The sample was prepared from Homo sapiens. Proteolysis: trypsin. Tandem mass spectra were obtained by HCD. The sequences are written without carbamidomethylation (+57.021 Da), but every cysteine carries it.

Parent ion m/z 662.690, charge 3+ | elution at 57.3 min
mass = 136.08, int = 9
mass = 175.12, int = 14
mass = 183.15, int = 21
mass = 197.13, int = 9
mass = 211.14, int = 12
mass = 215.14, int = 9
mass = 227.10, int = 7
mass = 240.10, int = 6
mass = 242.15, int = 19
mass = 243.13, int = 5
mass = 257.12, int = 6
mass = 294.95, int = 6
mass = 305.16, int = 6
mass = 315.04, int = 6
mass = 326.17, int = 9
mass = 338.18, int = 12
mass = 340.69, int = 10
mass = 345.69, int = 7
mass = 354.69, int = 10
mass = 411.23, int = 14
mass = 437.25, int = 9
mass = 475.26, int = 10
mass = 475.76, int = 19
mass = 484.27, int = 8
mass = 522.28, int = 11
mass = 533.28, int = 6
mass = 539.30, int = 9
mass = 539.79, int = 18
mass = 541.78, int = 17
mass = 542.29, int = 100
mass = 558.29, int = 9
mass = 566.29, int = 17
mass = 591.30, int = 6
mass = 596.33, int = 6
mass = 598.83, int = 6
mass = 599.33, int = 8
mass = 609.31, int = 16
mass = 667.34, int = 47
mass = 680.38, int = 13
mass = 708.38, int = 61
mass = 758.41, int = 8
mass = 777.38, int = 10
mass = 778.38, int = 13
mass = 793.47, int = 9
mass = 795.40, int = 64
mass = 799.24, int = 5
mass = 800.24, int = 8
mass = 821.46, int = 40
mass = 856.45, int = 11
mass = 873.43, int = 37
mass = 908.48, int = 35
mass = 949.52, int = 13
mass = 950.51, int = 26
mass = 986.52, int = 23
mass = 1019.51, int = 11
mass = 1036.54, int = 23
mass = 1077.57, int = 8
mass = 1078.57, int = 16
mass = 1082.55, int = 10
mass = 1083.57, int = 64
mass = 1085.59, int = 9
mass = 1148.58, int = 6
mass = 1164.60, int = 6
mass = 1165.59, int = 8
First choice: RHLDSVLQQLQTEVYR at M+1 [90%]
PTMs: none; Formula: C86H141N27O27; Calculated mass: 1984.0490 Da; Bond coverage: 12 of 15; From protein: Insulin-like growth factor-binding protein 6 (IGFBP6, P24592); Location: 165-180; Organism: Homo sapiens
Annotation:
ion	m/z
Imm-Y	136.08
y1	175.12
internal LQ	242.15
internal QQ	257.12
b5++	305.16
y2	338.18
b6-H2O++	345.69
b6++	354.69
b7++	411.23
y3	437.25
b8++	475.26
b4	522.28
b9++	539.30
y4	566.29
b5-H2O	591.30
b5	609.31
y5	667.34
a6	680.38
b6	708.38
y6-H2O	777.38
y6-NH3	778.38
a7	793.47
y6	795.40
b7	821.46
y7	908.48
b8	949.52
y8-NH3	1019.51
y8	1036.54
b9	1077.57
b9 iso1	1078.57
y9	1164.60